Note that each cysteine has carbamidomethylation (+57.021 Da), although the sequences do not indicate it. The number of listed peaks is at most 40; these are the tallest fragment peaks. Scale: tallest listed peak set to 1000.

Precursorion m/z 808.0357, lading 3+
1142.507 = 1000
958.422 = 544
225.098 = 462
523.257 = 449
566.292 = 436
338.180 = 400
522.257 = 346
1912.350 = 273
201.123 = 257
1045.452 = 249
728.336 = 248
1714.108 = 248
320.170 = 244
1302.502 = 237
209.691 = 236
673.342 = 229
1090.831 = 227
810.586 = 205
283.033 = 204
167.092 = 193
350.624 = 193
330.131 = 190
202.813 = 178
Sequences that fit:
#1 SHLEVQAQGENSPSTEEFYNR, probability 90%
PTMs: none | Error: +0.8 ppm | Explained intensity: 49% | Backbone bonds with an ion: 7 of 20 | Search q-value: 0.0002 | Protein: Uncharacterized protein (A0A671YKG0) | Residues: 155-175 | Measured neutral mass: 2421.085 Da
Fragment annotation: {"y5": 728.336, "y7": 958.422, "y8": 1045.452, "y9": 1142.507, "b2": 225.098, "b3": 338.180, "b5": 566.292, "b3-H2O": 320.170}

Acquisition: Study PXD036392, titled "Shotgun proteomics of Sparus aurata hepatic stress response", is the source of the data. organism=Sparus aurata. The peptides result from digestion with trypsin. Instrument used: Q Exactive.